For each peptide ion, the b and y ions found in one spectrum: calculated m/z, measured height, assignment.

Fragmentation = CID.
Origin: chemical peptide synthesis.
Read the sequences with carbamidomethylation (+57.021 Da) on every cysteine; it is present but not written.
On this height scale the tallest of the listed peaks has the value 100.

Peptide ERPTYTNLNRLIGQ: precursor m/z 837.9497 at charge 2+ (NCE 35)
286.151 , 6 <b(2)>
586.367 , 2 <y(5)>
623.320 , 9 <b(10)^2>
647.315 , 2 <b(5)>
679.862 , 2 <b(11)^2>
695.378 , 2 <y(12)^2>
700.410 , 6 <y(6)>
736.404 , 5 <b(12)^2>
748.362 , 1 <b(6)>
764.915 , 28 <b(13)^2>
773.428 , 100 <y(13)^2>
813.494 , 2 <y(7)>
862.405 , 2 <b(7)>
927.537 , 4 <y(8)>
975.489 , 3 <b(8)>
1028.585 , 7 <y(9)>
1089.532 , 3 <b(9)>
1191.648 , 4 <y(10)>
1292.696 , 2 <y(11)>
1389.749 , 33 <y(12)>

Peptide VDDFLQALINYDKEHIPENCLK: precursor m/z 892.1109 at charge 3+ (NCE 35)
330.130 , 5 <b(3)>
477.198 , 4 <b(4)>
505.758 , 2 <y(8)^2>
534.270 , 6 <y(4)>
570.279 , 1 <y(9)^2>
590.282 , 7 <b(5)>
634.327 , 10 <y(10)^2>
663.313 , 3 <y(5)>
691.840 , 6 <y(11)^2>
718.341 , 6 <b(6)>
760.366 , 100 <y(6)>
768.391 , 3 <b(13)^2>
773.372 , 8 <y(12)^2>
789.378 , 8 <b(7)>
830.393 , 34 <y(13)^2>
832.912 , 3 <b(14)^2>
873.450 , 24 <y(7)>
901.441 , 29 <b(15)^2>
902.462 , 8 <b(8)>
943.477 , 48 <y(15)^2>
957.983 , 64 <b(16)^2>
978.996 , 76 <y(16)^2>
1010.509 , 6 <y(8)>
1015.546 , 7 <b(9)>
1043.025 , 59 <y(17)^2>
1071.031 , 6 <b(18)^2>
1099.567 , 45 <y(18)^2>
1128.053 , 3 <b(19)^2>
1129.589 , 3 <b(10)>
1139.551 , 4 <y(9)>
1173.102 , 11 <y(19)^2>
1208.068 , 2 <b(20)^2>
1230.615 , 18 <y(20)^2>
1264.610 , 7 <b(21)^2>
1267.646 , 3 <y(10)>
1288.129 , 13 <y(21)^2>
1292.652 , 2 <b(11)>
1382.673 , 1 <y(11)>
1407.679 , 2 <b(12)>
1664.817 , 2 <b(14)>

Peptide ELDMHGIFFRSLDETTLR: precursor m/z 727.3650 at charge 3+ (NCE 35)
358.161 , 3 <b(3)>
490.298 , 4 <y(4)>
545.796 , 4 <y(9)^2>
619.341 , 26 <y(5)>
623.805 , 2 <b(10)^2>
626.260 , 5 <b(5)>
683.282 , 2 <b(6)>
692.865 , 35 <y(11)^2>
734.368 , 5 <y(6)>
749.407 , 8 <y(12)^2>
777.917 , 100 <y(13)^2>
781.377 , 10 <b(13)^2>
796.366 , 3 <b(7)>
846.447 , 48 <y(14)^2>
847.452 , 8 <y(7)>
911.967 , 14 <y(15)^2>
934.484 , 3 <y(8)>
969.481 , 24 <y(16)^2>
1003.488 , 1 <b(17)^2>
1026.023 , 1 <y(17)^2>

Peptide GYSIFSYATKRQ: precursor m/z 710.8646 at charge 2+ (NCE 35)
221.092 , 3 <b(2)>
303.178 , 10 <y(2)>
308.124 , 14 <b(3)>
383.714 , 3 <y(6)^2>
421.208 , 3 <b(4)>
427.230 , 8 <y(7)^2>
431.272 , 10 <y(3)>
500.764 , 28 <y(8)^2>
532.320 , 28 <y(4)>
557.306 , 22 <y(9)^2>
559.779 , 3 <b(10)^2>
568.277 , 7 <b(5)>
600.822 , 54 <y(10)^2>
603.357 , 45 <y(5)>
637.830 , 68 <b(11)^2>
655.309 , 7 <b(6)>
682.354 , 18 <y(11)^2>
766.421 , 47 <y(6)>
818.372 , 6 <b(7)>
853.453 , 100 <y(7)>
889.409 , 2 <b(8)>
990.457 , 3 <b(9)>
1000.521 , 100 <y(8)>
1113.605 , 9 <y(9)>
1118.552 , 3 <b(10)>
1200.637 , 8 <y(10)>
1274.653 , 5 <b(11)>

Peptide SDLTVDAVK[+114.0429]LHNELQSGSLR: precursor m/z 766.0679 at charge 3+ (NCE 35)
316.150 , 2 <b(3)>
380.719 , 2 <y(7)^2>
417.198 , 4 <b(4)>
432.257 , 1 <y(4)>
516.266 , 2 <b(5)>
519.289 , 4 <y(5)>
570.791 , 5 <y(10)^2>
627.333 , 12 <y(11)^2>
631.293 , 2 <b(6)>
647.347 , 5 <y(6)>
702.330 , 2 <b(7)>
704.365 , 1 <b(12)^2>
748.402 , 14 <y(12)^2>
760.431 , 1 <y(7)>
797.937 , 9 <y(13)^2>
801.399 , 2 <b(8)>
825.428 , 2 <b(14)^2>
833.455 , 11 <y(14)^2>
889.474 , 3 <y(8)>
890.969 , 100 <y(15)^2>
932.974 , 2 <b(16)^2>
940.503 , 22 <y(16)^2>
991.027 , 15 <y(17)^2>
1003.517 , 4 <y(9)>
1005.000 , 2 <b(18)^2>
1043.537 , 1 <b(9)>
1047.569 , 3 <y(18)^2>
1140.576 , 2 <y(10)>

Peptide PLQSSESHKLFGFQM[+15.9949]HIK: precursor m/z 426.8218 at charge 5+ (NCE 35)
130.602 , 2 <y(2)^2>
147.113 , 2 <y(1)>
182.102 , 2 <y(4)^3>
199.132 , 8 <y(3)^2>
211.144 , 7 <b(2)>
224.788 , 9 <y(5)^3>
260.197 , 3 <y(2)>
336.679 , 2 <y(5)^2>
339.203 , 10 <b(3)>
341.841 , 3 <y(8)^3>
369.865 , 2 <b(10)^3>
379.536 , 3 <y(9)^3>
397.256 , 3 <y(3)>
410.213 , 25 <y(6)^2>
418.887 , 7 <b(11)^3>
438.723 , 10 <y(7)^2>
467.920 , 11 <y(11)^3>
486.917 , 2 <b(13)^3>
497.751 , 100 <b(9)^2>
512.258 , 14 <y(8)^2>
513.267 , 9 <b(5)>
529.604 , 5 <b(14)^3>
539.945 , 44 <y(13)^3>
544.291 , 3 <y(4)>
554.293 , 3 <b(10)^2>
568.800 , 20 <y(9)^2>
597.966 , 10 <y(15)^3>
624.302 , 8 <b(16)^3>
632.847 , 2 <y(10)^2>
640.653 , 1 <y(16)^3>
642.309 , 3 <b(6)>
672.350 , 4 <y(5)>
744.893 , 1 <y(12)^2>

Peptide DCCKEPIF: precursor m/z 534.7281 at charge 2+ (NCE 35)
166.086 , 18 <y(1)>
276.065 , 15 <b(2)>
279.170 , 3 <y(2)>
347.120 , 2 <b(5)^2>
376.223 , 20 <y(3)>
395.647 , 33 <b(6)^2>
397.199 , 2 <y(6)^2>
436.096 , 6 <b(3)>
452.189 , 100 <b(7)^2>
477.215 , 7 <y(7)^2>
505.266 , 6 <y(4)>
564.190 , 4 <b(4)>
633.361 , 9 <y(5)>
693.233 , 25 <b(5)>
790.286 , 7 <b(6)>
793.391 , 29 <y(6)>
903.370 , 77 <b(7)>

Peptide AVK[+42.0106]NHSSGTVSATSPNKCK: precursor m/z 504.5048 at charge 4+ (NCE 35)
171.113 , 9 <b(2)>
218.123 , 2 <y(3)^2>
296.664 , 5 <b(5)^2>
323.671 , 2 <y(5)^2>
331.499 , 1 <y(9)^3>
340.180 , 6 <b(6)^2>
341.218 , 7 <b(3)>
341.845 , 1 <b(10)^3>
364.522 , 1 <y(10)^3>
367.187 , 1 <y(6)^2>
383.696 , 2 <b(7)^2>
398.205 , 2 <y(11)^3>
417.711 , 2 <y(7)^2>
428.218 , 2 <b(13)^3>
446.222 , 2 <y(13)^3>
453.229 , 10 <y(8)^2>
455.261 , 2 <b(4)>
457.228 , 6 <b(14)^3>
462.730 , 3 <b(9)^2>
475.233 , 3 <y(14)^3>
489.579 , 3 <b(15)^3>
520.919 , 3 <y(15)^3>
546.279 , 5 <y(10)^2>
549.281 , 1 <y(4)>
558.934 , 25 <y(16)^3>
570.292 , 1 <b(17)^3>
591.299 , 2 <b(12)^2>
592.320 , 2 <b(5)>
596.803 , 8 <y(11)^2>
615.635 , 100 <y(17)^3>
623.635 , 2 <b(18)^3>
625.314 , 12 <y(12)^2>
646.334 , 7 <y(5)>
648.658 , 24 <y(18)^3>
668.830 , 20 <y(13)^2>
685.339 , 1 <b(14)^2>
712.346 , 11 <y(14)^2>
733.366 , 2 <y(6)>
733.865 , 1 <b(15)^2>
780.875 , 3 <y(15)^2>
834.414 , 2 <y(7)>

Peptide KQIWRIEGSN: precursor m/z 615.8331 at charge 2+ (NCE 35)
220.093 , 4 <y(2)>
257.161 , 6 <b(2)>
277.114 , 8 <y(3)>
338.175 , 4 <y(6)^2>
356.716 , 2 <b(5)^2>
370.245 , 13 <b(3)>
406.157 , 10 <y(4)>
413.258 , 6 <b(6)^2>
477.780 , 46 <b(7)^2>
487.756 , 4 <y(8)^2>
506.290 , 12 <b(8)^2>
519.241 , 19 <y(5)>
549.806 , 81 <b(9)^2>
551.786 , 6 <y(9)^2>
556.324 , 15 <b(4)>
675.342 , 19 <y(6)>
712.425 , 12 <b(5)>
825.509 , 21 <b(6)>
861.421 , 58 <y(7)>
954.552 , 27 <b(7)>
974.505 , 100 <y(8)>
1011.573 , 6 <b(8)>
1098.605 , 2 <b(9)>
1102.564 , 96 <y(9)>